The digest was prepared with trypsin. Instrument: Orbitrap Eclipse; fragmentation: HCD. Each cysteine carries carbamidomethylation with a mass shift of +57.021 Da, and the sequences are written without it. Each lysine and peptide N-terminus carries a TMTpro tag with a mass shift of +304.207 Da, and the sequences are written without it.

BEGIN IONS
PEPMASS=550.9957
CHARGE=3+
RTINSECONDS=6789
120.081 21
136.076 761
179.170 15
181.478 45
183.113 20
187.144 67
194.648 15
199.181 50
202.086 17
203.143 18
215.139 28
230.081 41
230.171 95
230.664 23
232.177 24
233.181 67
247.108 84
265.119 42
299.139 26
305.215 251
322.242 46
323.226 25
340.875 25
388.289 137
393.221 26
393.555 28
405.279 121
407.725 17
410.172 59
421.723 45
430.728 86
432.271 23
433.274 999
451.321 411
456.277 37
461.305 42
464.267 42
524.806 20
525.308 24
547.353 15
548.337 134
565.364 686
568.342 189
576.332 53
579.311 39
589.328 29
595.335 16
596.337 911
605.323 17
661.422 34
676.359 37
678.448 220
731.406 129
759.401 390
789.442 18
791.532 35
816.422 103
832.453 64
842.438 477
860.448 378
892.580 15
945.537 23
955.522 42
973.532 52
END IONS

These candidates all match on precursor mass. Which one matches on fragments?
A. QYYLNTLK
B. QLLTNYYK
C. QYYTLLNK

C

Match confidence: 99%
Assignments: y1+ at 451.321, y2+ at 565.364, y3+ at 678.448, y4+ at 791.532, y5+ at 892.580, b1+ at 433.274, b2+ at 596.337, b3+ at 759.401, b4+ at 860.448, b5+ at 973.532, y2-H2O+ at 547.353, y2-NH3+ at 548.337, y3-NH3+ at 661.422, b2-NH3+ at 579.311, b4-H2O+ at 842.438, b5-H2O+ at 955.522, a1+ at 405.279, a2+ at 568.342, a3+ at 731.406, a4+ at 832.453, a5+ at 945.537, internal TL-CO at 187.144, internal TL at 215.139, internal YT-H2O at 247.108, internal YT at 265.119, Y immonium at 136.076, intact tag at 305.215